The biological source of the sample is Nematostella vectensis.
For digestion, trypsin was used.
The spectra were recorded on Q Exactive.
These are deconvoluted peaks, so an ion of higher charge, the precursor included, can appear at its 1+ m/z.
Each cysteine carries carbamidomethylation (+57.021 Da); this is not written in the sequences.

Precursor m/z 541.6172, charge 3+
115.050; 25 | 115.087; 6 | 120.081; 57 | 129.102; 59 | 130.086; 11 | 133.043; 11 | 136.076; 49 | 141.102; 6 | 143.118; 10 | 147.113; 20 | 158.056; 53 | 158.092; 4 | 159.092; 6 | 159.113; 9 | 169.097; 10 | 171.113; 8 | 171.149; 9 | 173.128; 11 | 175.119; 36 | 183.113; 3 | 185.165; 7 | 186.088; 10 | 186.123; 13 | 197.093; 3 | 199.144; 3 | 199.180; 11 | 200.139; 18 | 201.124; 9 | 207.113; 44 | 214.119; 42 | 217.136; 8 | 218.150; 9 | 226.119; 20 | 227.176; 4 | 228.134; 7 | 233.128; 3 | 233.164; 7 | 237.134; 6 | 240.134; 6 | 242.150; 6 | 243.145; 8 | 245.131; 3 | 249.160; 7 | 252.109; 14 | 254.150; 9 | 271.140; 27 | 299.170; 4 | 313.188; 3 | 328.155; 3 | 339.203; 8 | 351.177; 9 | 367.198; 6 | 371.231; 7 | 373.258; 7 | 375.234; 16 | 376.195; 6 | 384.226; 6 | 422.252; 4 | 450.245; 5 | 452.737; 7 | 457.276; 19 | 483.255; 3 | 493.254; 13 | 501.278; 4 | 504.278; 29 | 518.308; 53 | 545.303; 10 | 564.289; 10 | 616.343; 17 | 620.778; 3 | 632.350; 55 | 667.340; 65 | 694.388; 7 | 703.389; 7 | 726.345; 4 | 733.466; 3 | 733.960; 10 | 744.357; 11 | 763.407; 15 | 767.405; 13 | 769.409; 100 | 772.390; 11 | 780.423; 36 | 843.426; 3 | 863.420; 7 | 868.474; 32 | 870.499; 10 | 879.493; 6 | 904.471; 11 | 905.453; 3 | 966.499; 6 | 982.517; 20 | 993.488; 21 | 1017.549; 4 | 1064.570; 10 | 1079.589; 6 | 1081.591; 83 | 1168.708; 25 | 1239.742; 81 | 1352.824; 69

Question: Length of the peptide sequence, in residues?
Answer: Length: 15 residues.

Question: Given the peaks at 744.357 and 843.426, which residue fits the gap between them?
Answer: A residue mass of 99.068, that of valine (V), matches the observed gap of 99.069.

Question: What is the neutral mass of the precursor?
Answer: 1621.830 Da. Working: subtract the proton mass 1.00728 from the m/z, then multiply by 3.

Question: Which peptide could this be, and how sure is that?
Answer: VVDQGSSAVLYESLR [almost certain, 99%]

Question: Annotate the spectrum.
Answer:
y5: 667.340
Y immonium: 136.076
y6: 780.423
y1: 175.119
y4: 504.278
y3: 375.234
y6-NH3: 763.407
b8: 744.357
a2: 171.149
y7: 879.493
y1-NH3: 158.092
b8-H2O: 726.345
b9: 843.426
b2: 199.144

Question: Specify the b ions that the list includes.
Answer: b2, b8 and b9.

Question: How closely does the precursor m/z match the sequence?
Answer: Theoretical m/z 541.6177; mass error -0.8 ppm.

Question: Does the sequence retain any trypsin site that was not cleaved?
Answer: None.

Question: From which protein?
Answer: G-protein coupled receptors family 1 profile domain-containing protein (NEMVEDRAFT_v1g244471, A7SDA7), residues 709 to 723.